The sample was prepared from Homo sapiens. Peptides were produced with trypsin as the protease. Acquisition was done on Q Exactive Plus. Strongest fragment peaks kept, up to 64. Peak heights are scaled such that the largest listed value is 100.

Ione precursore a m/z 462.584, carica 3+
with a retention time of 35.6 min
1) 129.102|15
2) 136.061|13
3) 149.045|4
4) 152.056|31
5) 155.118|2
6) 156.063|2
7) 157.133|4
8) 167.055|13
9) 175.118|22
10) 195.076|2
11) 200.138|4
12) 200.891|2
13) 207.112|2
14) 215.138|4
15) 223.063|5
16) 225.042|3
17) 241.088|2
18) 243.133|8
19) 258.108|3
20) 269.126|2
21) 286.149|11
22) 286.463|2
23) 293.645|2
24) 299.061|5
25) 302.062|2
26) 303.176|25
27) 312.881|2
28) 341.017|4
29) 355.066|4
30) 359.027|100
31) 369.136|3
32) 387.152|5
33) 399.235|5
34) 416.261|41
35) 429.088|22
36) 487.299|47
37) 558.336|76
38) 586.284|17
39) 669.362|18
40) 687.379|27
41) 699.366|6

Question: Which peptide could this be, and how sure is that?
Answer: AKQEELEAALQR - very strong

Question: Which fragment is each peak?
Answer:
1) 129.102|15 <n/a>
2) 136.061|13 <n/a>
3) 149.045|4 <n/a>
4) 152.056|31 <n/a>
5) 155.118|2 <n/a>
6) 156.063|2 <n/a>
7) 157.133|4 <n/a>
8) 167.055|13 <n/a>
9) 175.118|22 <y1>
10) 195.076|2 <n/a>
11) 200.138|4 <b2>
12) 200.891|2 <n/a>
13) 207.112|2 <n/a>
14) 215.138|4 <internal-EL-CO>
15) 223.063|5 <n/a>
16) 225.042|3 <n/a>
17) 241.088|2 <n/a>
18) 243.133|8 <internal-EL>
19) 258.108|3 <internal-QE>
20) 269.126|2 <n/a>
21) 286.149|11 <y2-NH3>
22) 286.463|2 <n/a>
23) 293.645|2 <b5++>
24) 299.061|5 <n/a>
25) 302.062|2 <n/a>
26) 303.176|25 <y2>
27) 312.881|2 <n/a>
28) 341.017|4 <n/a>
29) 355.066|4 <n/a>
30) 359.027|100 <n/a>
31) 369.136|3 <n/a>
32) 387.152|5 <internal-QEE>
33) 399.235|5 <y3-NH3>
34) 416.261|41 <y3>
35) 429.088|22 <n/a>
36) 487.299|47 <y4>
37) 558.336|76 <y5>
38) 586.284|17 <b5>
39) 669.362|18 <y6-H2O>
40) 687.379|27 <y6>
41) 699.366|6 <b6>